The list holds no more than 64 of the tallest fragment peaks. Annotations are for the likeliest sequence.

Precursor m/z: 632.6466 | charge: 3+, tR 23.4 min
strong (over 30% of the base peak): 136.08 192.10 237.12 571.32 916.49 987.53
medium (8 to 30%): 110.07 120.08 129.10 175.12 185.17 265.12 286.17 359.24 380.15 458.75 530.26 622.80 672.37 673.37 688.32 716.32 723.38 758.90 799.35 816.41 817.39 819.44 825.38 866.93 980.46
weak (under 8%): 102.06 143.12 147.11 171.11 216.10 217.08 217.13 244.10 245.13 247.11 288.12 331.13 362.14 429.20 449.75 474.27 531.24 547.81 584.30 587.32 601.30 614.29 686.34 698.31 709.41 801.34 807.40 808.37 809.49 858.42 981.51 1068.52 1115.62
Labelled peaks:
- y1, 175.12
- y3, 359.24
- y4, 474.27
- y5, 571.32
- y5++, 286.17
- y6, 672.37
- y7, 819.44
- y8, 916.49
- y8++, 458.75
- y9, 987.53
- y10, 1115.62
- y13++, 723.38
- y14++, 758.90
- y15++, 816.41
- y16++, 866.93
- b2, 265.12
- b3, 380.15
- y8-H2O++, 449.75
- y15-H2O++, 807.40
- y16-NH3++, 858.42
- b2-H2O, 247.11
- b3-H2O, 362.14
- a2, 237.12
- int TN, 216.10
- int TD, 217.08
- int PF-CO, 217.13
- int PF, 245.13
- int TDA, 288.12
- int TND, 331.13
- immonium F, 120.08
- immonium Y, 136.08
Putative IDs:
  YTDATNDKAPFTPDALR - very strong
Modified residues: none; Chemical formula: C83H126N22O29; Intensity explained: 66%; Taxon: Nitratidesulfovibrio vulgaris; Observed mass: 1894.918 Da; Residues the ladder does not order: T5-D7, A15-L16

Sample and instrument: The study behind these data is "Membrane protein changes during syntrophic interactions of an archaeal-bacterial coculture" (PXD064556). The study's record names Nitratidesulfovibrio vulgaris str. Hildenborough and Methanococcus maripaludis S2. Recorded for this sample: material: whole cells; medium: CCMA medium, anaerobic, 37 °C; time: stationary phase. Digestion: trypsin. Measured on Orbitrap Exploris 480 (HCD).